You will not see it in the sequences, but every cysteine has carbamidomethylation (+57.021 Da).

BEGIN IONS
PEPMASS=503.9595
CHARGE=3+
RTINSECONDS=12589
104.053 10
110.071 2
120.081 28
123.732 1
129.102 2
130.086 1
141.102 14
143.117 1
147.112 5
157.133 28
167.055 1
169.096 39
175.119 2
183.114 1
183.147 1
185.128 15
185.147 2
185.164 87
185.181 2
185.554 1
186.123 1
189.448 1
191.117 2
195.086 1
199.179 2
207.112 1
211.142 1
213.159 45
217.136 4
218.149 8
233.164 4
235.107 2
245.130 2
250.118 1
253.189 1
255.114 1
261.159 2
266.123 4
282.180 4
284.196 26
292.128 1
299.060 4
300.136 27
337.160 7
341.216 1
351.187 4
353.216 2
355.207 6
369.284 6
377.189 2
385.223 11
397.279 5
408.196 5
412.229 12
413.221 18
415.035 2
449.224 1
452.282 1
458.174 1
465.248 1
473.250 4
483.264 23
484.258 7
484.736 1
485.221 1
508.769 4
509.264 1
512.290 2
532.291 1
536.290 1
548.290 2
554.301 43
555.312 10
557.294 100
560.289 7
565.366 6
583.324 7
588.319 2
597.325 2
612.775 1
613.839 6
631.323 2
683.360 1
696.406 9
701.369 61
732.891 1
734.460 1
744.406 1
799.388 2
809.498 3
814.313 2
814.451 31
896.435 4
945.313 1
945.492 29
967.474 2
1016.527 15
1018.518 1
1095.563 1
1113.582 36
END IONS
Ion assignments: [(147.112, "y1"), (218.149, "y2"), (355.207, "y3"), (412.229, "y4"), (483.264, "y5"), (554.301, "y6"), (701.369, "y7"), (351.187, "y7^2+"), (814.451, "y8"), (945.492, "y9"), (473.250, "y9^2+"), (1016.527, "y10"), (508.769, "y10^2+"), (1113.582, "y11"), (557.294, "y11^2+"), (613.839, "y12^2+"), (213.159, "b2"), (284.196, "b3"), (397.279, "b4"), (565.366, "b6"), (696.406, "b7"), (809.498, "b8"), (129.102, "y1-H2O"), (130.086, "y1-NH3"), (185.164, "a2"), (369.284, "a4"), (141.102, "internal PA-CO"), (157.133, "internal LA-CO"), (169.096, "internal PA"), (183.147, "internal IP-CO"), (185.128, "internal LA"), (195.086, "internal GH"), (211.142, "internal IP"), (217.136, "internal ML-CO"), (233.164, "internal LF-CO"), (245.130, "internal ML"), (261.159, "internal LF"), (266.123, "internal AGH"), (282.180, "internal AIP"), (300.136, "internal PAM"), (337.160, "internal AAGH"), (353.216, "internal AIPA"), (413.221, "internal IPAM"), (560.289, "internal PAMLF"), (631.323, "internal PAMLFA"), (104.053, "imm(M)"), (110.071, "imm(H)"), (120.081, "imm(F)")]
Candidate sequences: {"VLAIPAMLFAAGHAK": 0.99}
Modifications: none; Elemental formula: C71H116N18O16S; Calculated mass: 1508.8537 Da; Precursor mass error: +1.9 ppm; Share of listed intensity explained: 88%; Bonds covered: 13 of 14; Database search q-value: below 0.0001; Observed mass: 1508.857 Da

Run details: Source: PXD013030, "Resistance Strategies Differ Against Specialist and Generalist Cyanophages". Conditions of this sample: organism: Synechococcus; treatment: cyanophage infection. The digestion used trypsin. How were the spectra acquired? On Q Exactive, using HCD.